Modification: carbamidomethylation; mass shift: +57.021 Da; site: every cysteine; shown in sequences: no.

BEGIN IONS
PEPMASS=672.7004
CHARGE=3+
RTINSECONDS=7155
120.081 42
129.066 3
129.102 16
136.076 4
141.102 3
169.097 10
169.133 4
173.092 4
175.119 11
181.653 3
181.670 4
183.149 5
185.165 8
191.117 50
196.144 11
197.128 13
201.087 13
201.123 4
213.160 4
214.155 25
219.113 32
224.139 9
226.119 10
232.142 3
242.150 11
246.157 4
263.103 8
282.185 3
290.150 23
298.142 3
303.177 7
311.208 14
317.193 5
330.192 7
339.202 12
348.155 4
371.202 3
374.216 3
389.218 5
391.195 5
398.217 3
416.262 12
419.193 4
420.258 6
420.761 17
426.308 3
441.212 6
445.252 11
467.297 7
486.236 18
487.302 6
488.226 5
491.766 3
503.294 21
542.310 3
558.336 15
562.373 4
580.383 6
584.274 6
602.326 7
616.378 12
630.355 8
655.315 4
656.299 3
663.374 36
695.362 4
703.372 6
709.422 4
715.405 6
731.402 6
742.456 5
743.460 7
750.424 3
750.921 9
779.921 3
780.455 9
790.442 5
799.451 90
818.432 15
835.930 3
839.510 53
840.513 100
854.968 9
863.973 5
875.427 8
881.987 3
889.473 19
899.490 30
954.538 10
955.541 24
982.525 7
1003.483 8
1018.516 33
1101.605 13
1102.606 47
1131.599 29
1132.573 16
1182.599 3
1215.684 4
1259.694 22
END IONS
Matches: {"AFAEPAGIKIEASDISVAAR": "near certain"}
Modifications: none; Theoretical neutral mass: 2015.0688 Da; Mass error: +5.3 ppm; Intensity explained: 47%; Bond coverage: 17 of 19; Protein match: Isocitrate dehydrogenase [NADP] 2 (icd-2, O53611); Residues: 30-49; Taxon: Mycobacterium tuberculosis; Precursor neutral mass: 2015.079 Da
Fragment annotation: 799.451 [y16++], 191.117 [a2], 120.081 [imm. F], 1018.516 [y10], 219.113 [b2], 899.490 [y18++], 1131.599 [y11], 290.150 [b3], 1259.694 [y12], 503.294 [y5], 889.473 [y9], 818.432 [y8], 201.087 [AE internal], 616.378 [y6], 416.262 [y4], 339.202 [PAGI internal], 175.119 [y1], 226.119 [PAG internal], 169.097 [PA internal], 854.968 [y17-H2O++], 750.921 [y15++], 630.355 [y12++], 467.297 [PAGIK internal], 715.405 [y14++], 580.383 [PAGIKI internal], 731.402 [y7], 863.973 [y17++], 317.193 [y3], 790.442 [y16-H2O++], 391.195 [a4], 348.155 [FAE internal], 201.123 [IS internal], 419.193 [b4], 246.157 [y2], 173.092 [AE-CO internal], 141.102 [PA-CO internal], 298.142 [AEP internal], 129.066 [AG internal]
Probably co-isolated: QLFDPALLAQAR [z=2] - 242.150 [b2], 374.216 [y3], 389.218 [b3], 445.252 [y4], 558.336 [y5], 742.456 [y7], 839.510 [y8], 954.538 [y9], 1101.605 [y10]

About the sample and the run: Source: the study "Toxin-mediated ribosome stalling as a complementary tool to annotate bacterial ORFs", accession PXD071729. The biological source of the sample is Mycobacterium tuberculosis H37Rv. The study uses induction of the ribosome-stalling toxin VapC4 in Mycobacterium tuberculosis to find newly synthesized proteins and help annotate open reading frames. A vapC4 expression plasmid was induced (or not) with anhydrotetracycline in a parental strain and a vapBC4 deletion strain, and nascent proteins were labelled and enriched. Protease for the digest: trypsin. Measurements were performed with Orbitrap Eclipse as the instrument.